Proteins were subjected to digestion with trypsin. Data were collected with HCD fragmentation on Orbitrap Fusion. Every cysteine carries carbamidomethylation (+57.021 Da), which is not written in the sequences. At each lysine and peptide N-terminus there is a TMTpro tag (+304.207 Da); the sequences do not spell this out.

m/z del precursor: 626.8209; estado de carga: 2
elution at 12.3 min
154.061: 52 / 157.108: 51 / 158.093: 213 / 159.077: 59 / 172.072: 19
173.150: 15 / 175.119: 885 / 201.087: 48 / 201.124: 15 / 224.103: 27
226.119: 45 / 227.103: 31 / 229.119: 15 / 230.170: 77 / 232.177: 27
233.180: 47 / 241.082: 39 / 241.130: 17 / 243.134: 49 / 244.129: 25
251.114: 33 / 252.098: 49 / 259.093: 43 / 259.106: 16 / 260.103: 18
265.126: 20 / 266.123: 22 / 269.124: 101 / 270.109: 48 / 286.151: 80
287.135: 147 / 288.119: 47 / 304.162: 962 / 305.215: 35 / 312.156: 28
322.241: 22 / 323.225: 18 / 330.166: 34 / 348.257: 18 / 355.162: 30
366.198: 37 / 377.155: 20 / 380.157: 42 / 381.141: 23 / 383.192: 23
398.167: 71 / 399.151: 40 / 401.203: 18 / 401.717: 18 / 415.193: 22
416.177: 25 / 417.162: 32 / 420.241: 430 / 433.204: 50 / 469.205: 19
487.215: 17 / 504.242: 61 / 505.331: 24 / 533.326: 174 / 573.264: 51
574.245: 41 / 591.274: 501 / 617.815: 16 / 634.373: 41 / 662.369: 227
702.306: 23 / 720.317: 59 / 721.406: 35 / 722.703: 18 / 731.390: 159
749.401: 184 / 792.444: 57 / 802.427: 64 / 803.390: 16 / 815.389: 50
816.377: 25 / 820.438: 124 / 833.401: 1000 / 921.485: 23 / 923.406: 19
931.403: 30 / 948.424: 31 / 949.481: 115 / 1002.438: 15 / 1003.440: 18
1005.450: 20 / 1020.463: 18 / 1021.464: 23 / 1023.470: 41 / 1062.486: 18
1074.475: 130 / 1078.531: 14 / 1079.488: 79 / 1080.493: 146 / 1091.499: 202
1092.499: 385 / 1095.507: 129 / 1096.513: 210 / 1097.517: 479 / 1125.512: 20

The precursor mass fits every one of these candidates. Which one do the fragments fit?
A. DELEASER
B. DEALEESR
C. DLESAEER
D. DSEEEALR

Pick C, DLESAEER.

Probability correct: 0.99
Fragment annotation: 157.108 (y1-H2O), 158.093 (y1-NH3), 159.077 (internal-SA), 175.119 (y1), 201.087 (internal-AE), 241.082 (internal-EE-H2O), 243.134 (internal-LE), 259.093 (internal-EE), 270.109 (internal-ESA-H2O), 286.151 (y2-H2O), 287.135 (y2-NH3), 288.119 (internal-ESA), 304.162 (y2), 305.215 (cleaved tag), 312.156 (internal-LES-H2O), 330.166 (internal-LES), 401.203 (internal-LESA), 415.193 (y3-H2O), 416.177 (y3-NH3), 417.162 (internal-ESAE), 420.241 (b1), 433.204 (y3), 487.215 (y4-NH3), 504.242 (y4), 505.331 (a2), 533.326 (b2), 573.264 (y5-H2O), 574.245 (y5-NH3), 591.274 (y5), 617.815 (prec-H2O^2), 634.373 (a3), 662.369 (b3), 702.306 (y6-H2O), 720.317 (y6), 721.406 (a4), 731.390 (b4-H2O), 749.401 (b4), 792.444 (a5), 802.427 (b5-H2O), 815.389 (y7-H2O), 816.377 (y7-NH3), 820.438 (b5), 833.401 (y7), 921.485 (a6), 949.481 (b6), 1078.531 (b7)